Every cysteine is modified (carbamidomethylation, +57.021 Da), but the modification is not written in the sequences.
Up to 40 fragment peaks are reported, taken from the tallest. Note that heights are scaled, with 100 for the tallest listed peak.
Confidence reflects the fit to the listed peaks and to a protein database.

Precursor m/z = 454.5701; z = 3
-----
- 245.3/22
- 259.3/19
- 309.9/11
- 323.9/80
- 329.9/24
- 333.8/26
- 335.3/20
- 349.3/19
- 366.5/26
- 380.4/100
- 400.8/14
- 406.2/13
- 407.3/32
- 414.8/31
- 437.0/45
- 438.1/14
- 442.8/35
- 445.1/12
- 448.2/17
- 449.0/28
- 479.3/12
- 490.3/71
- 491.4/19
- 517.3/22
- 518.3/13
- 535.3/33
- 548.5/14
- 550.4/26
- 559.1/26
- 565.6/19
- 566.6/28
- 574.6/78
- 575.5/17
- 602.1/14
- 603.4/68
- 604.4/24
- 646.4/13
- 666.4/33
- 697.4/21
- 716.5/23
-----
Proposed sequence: HELHELLWER
How sure: 0.99
Modified residues: none
Elemental formula: C62H92N18O17
Monoisotopic mass: 1360.6888 Da
Share of listed intensity explained: 45%
Bond coverage: 5 of 9
Precursor neutral mass: 1360.688 Da
Order not shown by the fragments: H1-E2, L3-H4, W8-R10
Identified fragments: 259.3 is b4^2; 323.9 is b5^2; 380.4 is b6^2; 437.0 is b7^2; 449.0 is p-H2O^3; 490.3 is y3; 491.4 is y3 13C; 517.3 is b4; 548.5 is y8^2; 603.4 is y4; 604.4 is y4 13C; 646.4 is b5; 716.5 is y5

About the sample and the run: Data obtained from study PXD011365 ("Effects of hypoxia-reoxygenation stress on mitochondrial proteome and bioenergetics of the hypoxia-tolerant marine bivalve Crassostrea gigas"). Sample: Magallana gigas. The study asks how hypoxia-reoxygenation stress changes mitochondrial function and the mitochondrial proteome and phosphoproteome of the hypoxia-tolerant Pacific oyster. Gill mitochondria from oysters exposed to normoxia (control), 24 h hypoxia, or hypoxia followed by 1 h reoxygenation were analysed. Total mitochondrial proteome (n=3 per condition) and phosphoprotein-enriched fractions (n=5 per condition) were measured. Sample conditions: material: gill mitochondria; extract: phosphoprotein-enriched mitochondrial proteins. The digest was prepared with trypsin. MS2 fragmentation method: CID. Fragment masses are of low resolution, good to about 0.5 m/z.